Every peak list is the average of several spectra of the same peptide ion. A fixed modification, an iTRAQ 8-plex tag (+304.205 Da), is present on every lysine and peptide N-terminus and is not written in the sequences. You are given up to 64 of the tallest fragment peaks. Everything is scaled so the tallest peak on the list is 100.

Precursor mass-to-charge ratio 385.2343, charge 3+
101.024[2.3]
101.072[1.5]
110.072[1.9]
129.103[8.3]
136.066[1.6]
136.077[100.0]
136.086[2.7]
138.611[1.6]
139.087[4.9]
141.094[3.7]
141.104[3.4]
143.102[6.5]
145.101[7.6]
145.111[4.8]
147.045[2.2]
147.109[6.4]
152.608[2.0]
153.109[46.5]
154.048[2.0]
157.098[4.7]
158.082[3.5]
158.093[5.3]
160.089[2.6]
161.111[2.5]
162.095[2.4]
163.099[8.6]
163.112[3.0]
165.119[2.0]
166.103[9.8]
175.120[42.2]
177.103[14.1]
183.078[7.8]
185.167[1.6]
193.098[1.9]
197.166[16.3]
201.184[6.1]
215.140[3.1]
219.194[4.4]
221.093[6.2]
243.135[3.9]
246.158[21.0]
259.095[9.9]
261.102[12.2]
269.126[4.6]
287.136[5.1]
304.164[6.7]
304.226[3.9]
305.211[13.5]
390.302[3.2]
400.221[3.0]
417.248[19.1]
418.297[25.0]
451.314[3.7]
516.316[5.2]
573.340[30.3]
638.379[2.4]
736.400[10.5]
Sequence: IYGVLER (confidence 0.99)
PTMs: only the fixed ones
Formula: C46[13C]7H88N13[15N]O14
Calculated mass: 1152.6810 Da
Source protein: Small ribosomal subunit protein uS4 (rpsD, P0A7V8)
Order not shown by the fragments: none
Assignments:
101.024[2.3] = n/a
101.072[1.5] = n/a
110.072[1.9] = n/a
129.103[8.3] = int. GV-CO
136.066[1.6] = n/a
136.077[100.0] = imm Y
136.086[2.7] = n/a
138.611[1.6] = n/a
139.087[4.9] = n/a
141.094[3.7] = n/a
141.104[3.4] = n/a
143.102[6.5] = n/a
145.101[7.6] = n/a
145.111[4.8] = n/a
147.045[2.2] = n/a
147.109[6.4] = n/a
152.608[2.0] = n/a
153.109[46.5] = n/a
154.048[2.0] = n/a
157.098[4.7] = int. GV
158.082[3.5] = n/a
158.093[5.3] = y1-NH3
160.089[2.6] = n/a
161.111[2.5] = n/a
162.095[2.4] = n/a
163.099[8.6] = n/a
163.112[3.0] = n/a
165.119[2.0] = n/a
166.103[9.8] = n/a
175.120[42.2] = y1
177.103[14.1] = n/a
183.078[7.8] = n/a
185.167[1.6] = n/a
193.098[1.9] = int. YG-CO
197.166[16.3] = n/a
201.184[6.1] = n/a
215.140[3.1] = int. LE-CO
219.194[4.4] = n/a
221.093[6.2] = int. YG
243.135[3.9] = int. LE
246.158[21.0] = n/a
259.095[9.9] = n/a
261.102[12.2] = n/a
269.126[4.6] = n/a
287.136[5.1] = y2-NH3
304.164[6.7] = y2
304.226[3.9] = n/a
305.211[13.5] = whole tag
390.302[3.2] = a1
400.221[3.0] = y3-NH3
417.248[19.1] = y3
418.297[25.0] = b1
451.314[3.7] = n/a
516.316[5.2] = y4
573.340[30.3] = y5
638.379[2.4] = b3
736.400[10.5] = y6

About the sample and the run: The sample comes from Escherichia coli. Which fragmentation method? HCD.